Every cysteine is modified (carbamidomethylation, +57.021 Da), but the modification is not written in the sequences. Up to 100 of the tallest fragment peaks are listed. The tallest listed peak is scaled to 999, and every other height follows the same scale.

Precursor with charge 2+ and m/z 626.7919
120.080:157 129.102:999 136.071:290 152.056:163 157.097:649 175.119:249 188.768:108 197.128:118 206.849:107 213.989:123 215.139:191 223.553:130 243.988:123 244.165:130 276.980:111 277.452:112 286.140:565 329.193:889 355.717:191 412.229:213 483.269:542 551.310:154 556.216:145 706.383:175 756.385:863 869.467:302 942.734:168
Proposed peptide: GVEICIAT[Phospho]PGR
Confidence in the match: 0.99
Could also be: -
Formula: C49H86N15O19PS
Calculated monoisotopic mass: 1251.5683 Da
Error: +0.8 ppm
Share of listed intensity explained: 66%
Backbone bonds with an ion: 4 of 10
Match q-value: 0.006
Stretches of unproven order: G1-V2, I4-T8, P9-G10
Interpreted peaks:
y1 175.12
y3 329.19
b2 157.10
b3 286.14
y4-H3PO4 412.23
y5-H3PO4 483.27
y7-H3PO4 756.39
y8-H3PO4 869.47
a2 129.10

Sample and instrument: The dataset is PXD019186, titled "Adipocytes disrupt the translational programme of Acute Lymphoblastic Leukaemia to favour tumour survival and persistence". Organism: Homo sapiens. The study asks how bone marrow adipocytes change the signalling of acute lymphoblastic leukaemia cells. Nalm-6 cells were co-cultured with 3T3-L1 adipocytes or pre-adipocytes for 24 or 72 h, then profiled by label-free phosphoproteomics. There were two biological replicates per condition, each injected twice. Sample details: strain: Nalm-6; material: leukaemia cells isolated from co-culture; health: acute lymphoblastic leukaemia; medium: RPMI 1640 with 10% FBS; extract: phosphopeptides (TiO2 enrichment). Proteolysis was carried out with trypsin. Source instrument: Q Exactive.